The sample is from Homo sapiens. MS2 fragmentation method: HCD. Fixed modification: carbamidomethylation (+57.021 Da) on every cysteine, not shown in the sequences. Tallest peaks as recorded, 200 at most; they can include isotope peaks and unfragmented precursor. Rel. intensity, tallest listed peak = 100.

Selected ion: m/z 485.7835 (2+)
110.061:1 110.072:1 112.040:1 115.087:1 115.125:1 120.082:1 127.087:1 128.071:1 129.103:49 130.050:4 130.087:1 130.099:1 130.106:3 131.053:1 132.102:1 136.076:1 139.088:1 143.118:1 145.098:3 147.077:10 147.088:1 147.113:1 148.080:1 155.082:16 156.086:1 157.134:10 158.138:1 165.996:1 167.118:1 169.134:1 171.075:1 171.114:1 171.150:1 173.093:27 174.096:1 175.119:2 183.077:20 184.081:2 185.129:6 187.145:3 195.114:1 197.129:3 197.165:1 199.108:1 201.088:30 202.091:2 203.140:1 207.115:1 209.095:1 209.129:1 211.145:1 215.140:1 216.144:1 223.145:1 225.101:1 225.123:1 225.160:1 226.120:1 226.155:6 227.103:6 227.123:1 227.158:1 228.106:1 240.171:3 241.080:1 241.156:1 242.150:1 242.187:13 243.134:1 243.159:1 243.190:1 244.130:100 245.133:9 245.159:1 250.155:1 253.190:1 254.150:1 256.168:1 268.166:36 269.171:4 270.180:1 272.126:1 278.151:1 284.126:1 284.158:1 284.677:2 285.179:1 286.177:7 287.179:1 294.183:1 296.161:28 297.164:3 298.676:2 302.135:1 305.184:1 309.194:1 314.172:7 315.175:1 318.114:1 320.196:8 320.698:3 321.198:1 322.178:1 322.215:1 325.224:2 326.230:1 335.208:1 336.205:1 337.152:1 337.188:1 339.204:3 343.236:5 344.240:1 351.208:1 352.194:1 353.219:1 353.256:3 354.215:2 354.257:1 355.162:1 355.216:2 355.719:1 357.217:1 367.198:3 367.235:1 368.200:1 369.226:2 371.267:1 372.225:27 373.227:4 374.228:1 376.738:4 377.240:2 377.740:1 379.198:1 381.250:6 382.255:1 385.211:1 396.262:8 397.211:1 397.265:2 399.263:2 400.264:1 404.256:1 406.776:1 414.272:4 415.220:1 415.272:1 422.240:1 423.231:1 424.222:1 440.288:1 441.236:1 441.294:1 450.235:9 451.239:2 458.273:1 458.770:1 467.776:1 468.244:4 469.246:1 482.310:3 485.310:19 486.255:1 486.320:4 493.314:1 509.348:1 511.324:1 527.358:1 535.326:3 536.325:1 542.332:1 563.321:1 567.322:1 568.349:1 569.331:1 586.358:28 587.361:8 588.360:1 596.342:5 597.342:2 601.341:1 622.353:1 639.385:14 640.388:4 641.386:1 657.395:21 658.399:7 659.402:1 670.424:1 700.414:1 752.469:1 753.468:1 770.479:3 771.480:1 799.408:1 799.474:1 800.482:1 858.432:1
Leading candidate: EALATLKPQ (secure, 99%)
Mass error: +3.0 ppm
Bond coverage: 7 of 8
Protein match: Pre-mRNA-processing factor 19 (PRPF19, Q9UMS4)
Residues: 129-137
Residues the ladder does not order: E1-A2
Annotation: 130.050: y1-NH3, 147.077: y1, 148.080: y1 isotope, 157.134: AL-CO internal, 158.138: AL-CO internal isotope, 173.093: a2, 174.096: a2 isotope, 183.077: b2-H2O, 184.081: b2-H2O isotope, 185.129: AL internal, 187.145: TL-CO internal, 197.129: TL-H2O internal, 201.088: b2, 202.091: b2 isotope, 215.140: TL internal, 216.144: TL internal isotope, 226.120: y2-H2O, 226.155: KP internal, 227.103: y2-NH3, 227.158: KP internal isotope, 228.106: y2-NH3 isotope, 242.187: LK internal, 243.159: y4++, 243.190: LK internal isotope, 244.130: y2, 245.133: y2 isotope, 256.168: ALA internal, 284.677: y5-H2O++, 285.179: y5-H2O++ isotope, 286.177: a3, 287.179: a3 isotope, 296.161: b3-H2O, 297.164: b3-H2O isotope, 314.172: b3, 315.175: b3 isotope, 320.196: y6-H2O++, 320.698: y6-H2O++ isotope, 321.198: y6-H2O++ 2nd isotope, 325.224: TLK-H2O internal, 326.230: TLK-H2O internal isotope, 343.236: TLK internal, 344.240: TLK internal isotope, 354.215: y3-H2O, 357.217: a4, 367.198: b4-H2O, 368.200: b4-H2O isotope, 372.225: y3, 373.227: y3 isotope, 374.228: y3 2nd isotope, 376.738: y7-H2O++, 377.240: y7-H2O++ isotope, 377.740: y7-H2O++ 2nd isotope, 385.211: b4, 399.263: LATL internal, 400.264: LATL internal isotope, 414.272: ATLK internal, 415.272: ATLK internal isotope, 440.288: TLKP internal, 441.294: TLKP internal isotope, 468.244: b5-H2O, 469.246: b5-H2O isotope, 568.349: y5-H2O, 569.331: y5-NH3, 586.358: y5, 587.361: y5 isotope, 588.360: y5 2nd isotope, 639.385: y6-H2O, 640.388: y6-H2O isotope, 641.386: y6-H2O 2nd isotope, 657.395: y6, 658.399: y6 isotope, 659.402: y6 2nd isotope, 752.469: y7-H2O, 753.468: y7-H2O isotope, 770.479: y7, 771.480: y7 isotope